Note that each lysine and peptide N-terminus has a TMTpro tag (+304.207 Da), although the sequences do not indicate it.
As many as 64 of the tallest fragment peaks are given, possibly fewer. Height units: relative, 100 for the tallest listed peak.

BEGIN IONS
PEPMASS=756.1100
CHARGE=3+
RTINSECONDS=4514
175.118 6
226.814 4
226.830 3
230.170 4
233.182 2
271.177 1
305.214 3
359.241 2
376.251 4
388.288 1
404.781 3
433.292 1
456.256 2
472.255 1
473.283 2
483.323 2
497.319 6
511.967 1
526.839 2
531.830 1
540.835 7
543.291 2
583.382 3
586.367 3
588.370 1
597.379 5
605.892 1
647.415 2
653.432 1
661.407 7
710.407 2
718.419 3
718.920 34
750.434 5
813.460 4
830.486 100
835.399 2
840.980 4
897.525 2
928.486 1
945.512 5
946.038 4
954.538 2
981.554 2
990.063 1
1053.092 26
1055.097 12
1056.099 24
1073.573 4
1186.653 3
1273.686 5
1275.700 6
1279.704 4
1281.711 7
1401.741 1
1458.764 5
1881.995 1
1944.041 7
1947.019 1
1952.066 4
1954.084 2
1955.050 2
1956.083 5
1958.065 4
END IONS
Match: AKGQSLQDPFLNALR
ID confidence: 0.99
Matched intensity: 64% | Backbone bonds with an ion: 13 of 14 | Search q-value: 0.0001 | Order taken from the database: P9-F10
Ion assignments: y7 = 830.486, b8(2+) = 718.920, b5(2+) = 540.835, b7(2+) = 661.407, y1 = 175.118, b4(2+) = 497.319, parent-17(3+) = 750.434, y13 = 1458.764, b6(2+) = 597.379, y11 = 1273.686, y8 = 945.512, y14(2+) = 946.038, y9 = 1073.573, b1 = 376.251, b10(2+) = 840.980, y7-17 = 813.460, y10 = 1186.653, intact tag = 305.214, b2(2+) = 404.781, y5 = 586.367, y4 = 473.283, b13-17(2+) = 981.554, b8-17(2+) = 710.407, b11(2+) = 897.525, b12(2+) = 954.538, internal-PFLNA = 543.291, y3 = 359.241, y4-17 = 456.256, b3(2+) = 433.292, y12 = 1401.741, internal-PFLN = 472.255, y2-17 = 271.177, b13(2+) = 990.063, b6-18(2+) = 588.370, b5-18(2+) = 531.830, y8-17 = 928.486

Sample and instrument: For digestion, trypsin was used. The experiment used Orbitrap Fusion Lumos as its mass spectrometer.